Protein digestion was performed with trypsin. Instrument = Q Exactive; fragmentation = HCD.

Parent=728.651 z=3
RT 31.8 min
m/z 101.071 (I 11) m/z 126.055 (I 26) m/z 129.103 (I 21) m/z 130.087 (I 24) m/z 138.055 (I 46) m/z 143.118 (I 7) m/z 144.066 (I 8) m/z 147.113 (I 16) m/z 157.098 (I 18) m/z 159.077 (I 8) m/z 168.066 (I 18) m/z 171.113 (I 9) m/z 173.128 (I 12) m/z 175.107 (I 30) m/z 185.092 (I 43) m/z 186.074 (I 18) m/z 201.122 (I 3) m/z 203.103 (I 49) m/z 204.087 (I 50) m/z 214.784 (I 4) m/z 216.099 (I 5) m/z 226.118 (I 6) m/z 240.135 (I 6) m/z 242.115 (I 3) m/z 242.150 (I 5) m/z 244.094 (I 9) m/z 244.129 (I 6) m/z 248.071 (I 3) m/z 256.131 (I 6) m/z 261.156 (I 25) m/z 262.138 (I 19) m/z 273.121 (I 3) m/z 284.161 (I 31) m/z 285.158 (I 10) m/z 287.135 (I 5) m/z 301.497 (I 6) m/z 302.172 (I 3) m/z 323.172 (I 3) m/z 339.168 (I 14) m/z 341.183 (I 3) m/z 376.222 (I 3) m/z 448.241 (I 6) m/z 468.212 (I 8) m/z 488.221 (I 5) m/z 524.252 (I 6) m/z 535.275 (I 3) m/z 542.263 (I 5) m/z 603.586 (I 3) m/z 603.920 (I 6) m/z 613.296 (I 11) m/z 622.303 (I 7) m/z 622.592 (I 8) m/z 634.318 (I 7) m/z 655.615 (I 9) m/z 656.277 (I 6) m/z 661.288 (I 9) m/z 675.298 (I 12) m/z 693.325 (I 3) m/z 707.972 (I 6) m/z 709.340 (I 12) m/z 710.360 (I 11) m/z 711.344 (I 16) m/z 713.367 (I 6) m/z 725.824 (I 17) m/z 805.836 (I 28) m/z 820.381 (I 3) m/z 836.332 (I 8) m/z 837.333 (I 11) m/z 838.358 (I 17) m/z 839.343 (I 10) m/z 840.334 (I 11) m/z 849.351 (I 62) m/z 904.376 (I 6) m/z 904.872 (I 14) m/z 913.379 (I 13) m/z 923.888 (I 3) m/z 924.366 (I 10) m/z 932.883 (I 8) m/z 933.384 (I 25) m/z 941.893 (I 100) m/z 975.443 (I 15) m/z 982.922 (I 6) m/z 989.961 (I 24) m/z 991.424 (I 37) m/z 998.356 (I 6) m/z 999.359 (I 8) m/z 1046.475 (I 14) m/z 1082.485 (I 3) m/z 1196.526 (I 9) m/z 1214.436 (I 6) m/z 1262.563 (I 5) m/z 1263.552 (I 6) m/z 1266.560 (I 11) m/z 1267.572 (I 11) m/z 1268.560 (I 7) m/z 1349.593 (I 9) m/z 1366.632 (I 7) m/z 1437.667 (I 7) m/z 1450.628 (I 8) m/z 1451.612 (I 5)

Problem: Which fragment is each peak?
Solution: 147.113 -> y1; 262.138 -> y2; 448.241 -> y4; 535.275 -> y5; 622.303 -> y6; 709.340 -> y7; 975.443 -> y9; 488.221 -> y9²⁺; 1046.475 -> y10; 1262.563 -> y12; 1349.593 -> y13; 675.298 -> y13²⁺; 1450.628 -> y14; 725.824 -> y14²⁺; 805.836 -> y15²⁺; 849.351 -> y16²⁺; 913.379 -> y17²⁺; 941.893 -> y18²⁺; 991.424 -> y19²⁺; 661.288 -> y19³⁺; 203.103 -> b2; 302.172 -> b3; 129.103 -> y1-H2O; 130.087 -> y1-NH3; 244.129 -> y2-H2O; 820.381 -> y8-H2O; 840.334 -> y16-H2O²⁺; 904.872 -> y17-NH3²⁺; 932.883 -> y18-H2O²⁺; 933.384 -> y18-NH3²⁺; 982.922 -> y19-NH3²⁺; 185.092 -> b2-H2O; 284.161 -> b3-H2O; 341.183 -> b4-H2O; 904.376 -> b9-H2O; 175.107 -> a2; 157.098 -> internal-VG; 173.128 -> internal-TV-CO; 201.122 -> internal-TV; 216.099 -> internal-QS; 248.071 -> internal-SC(cam); 273.121 -> internal-GQS; 285.158 -> internal-VGQ; 101.071 -> imm. Q

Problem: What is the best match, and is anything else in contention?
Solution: {"TTVGQSC(cam)TSSEAHESSSSVDK": "high, 99%"}